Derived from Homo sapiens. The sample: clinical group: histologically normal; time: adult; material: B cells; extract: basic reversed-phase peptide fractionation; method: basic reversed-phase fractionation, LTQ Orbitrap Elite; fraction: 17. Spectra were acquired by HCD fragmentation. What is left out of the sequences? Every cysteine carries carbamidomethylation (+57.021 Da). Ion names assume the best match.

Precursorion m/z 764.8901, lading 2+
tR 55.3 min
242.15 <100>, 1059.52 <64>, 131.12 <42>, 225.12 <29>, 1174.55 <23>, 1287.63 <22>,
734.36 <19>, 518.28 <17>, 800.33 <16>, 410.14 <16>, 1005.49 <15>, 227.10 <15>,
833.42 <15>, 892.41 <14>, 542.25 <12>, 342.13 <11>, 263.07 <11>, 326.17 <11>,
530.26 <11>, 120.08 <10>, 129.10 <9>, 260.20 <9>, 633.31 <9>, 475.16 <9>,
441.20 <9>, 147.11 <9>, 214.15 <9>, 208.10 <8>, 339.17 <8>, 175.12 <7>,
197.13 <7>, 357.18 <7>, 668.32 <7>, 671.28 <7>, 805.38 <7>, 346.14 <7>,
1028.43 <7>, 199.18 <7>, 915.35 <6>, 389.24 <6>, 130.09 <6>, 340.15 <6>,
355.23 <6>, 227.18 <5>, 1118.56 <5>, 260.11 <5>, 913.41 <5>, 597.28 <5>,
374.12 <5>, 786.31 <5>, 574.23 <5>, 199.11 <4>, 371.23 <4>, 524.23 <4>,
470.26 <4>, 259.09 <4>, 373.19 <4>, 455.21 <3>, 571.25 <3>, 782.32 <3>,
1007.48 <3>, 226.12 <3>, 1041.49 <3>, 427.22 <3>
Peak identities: 147.11: y1 +K, 260.20: y2 +I, 389.24: y3 +E, 518.28: y4 +E, 633.31: y5 +D, 734.36: y6 +T, 833.42: y7 +V, 1059.52: y9 +PE, 530.26: y9 2+, 1174.55: y10 +D, 1287.63: y11 +I, 242.15: b2 +LQ, 355.23: b3 +I, 470.26: b4 +D, 129.10: y1-H2O, 130.09: y1-NH3, 371.23: y3-H2O, 225.12: b2-NH3, 214.15: a2, 199.11: PE-CO internal, 227.10: PE internal, 259.09: EE internal, 326.17: IDP internal, 342.13: DPE internal, 357.18: QID internal, 374.12: DEE internal, 427.22: PEVT internal, 441.20: DPEV internal, 455.21: IDPE internal, 475.16: TDEE internal, 542.25: PEVTD internal, 671.28: PEVTDE internal
Peptide: LQIDPEVTDEEIK
How sure: 99%
Mods: none | Molecular formula: C66H109N15O26 | Theoretical neutral mass: 1527.7668 Da | Error: -0.8 ppm | Matched intensity: 64% | Bond coverage: 10 of 12 | From protein: DnaJ homolog subfamily C member 8 (DNAJC8, O75937) | Neutral mass: 1527.766 Da | Residues the ladder does not order: L1-Q2, P5-E6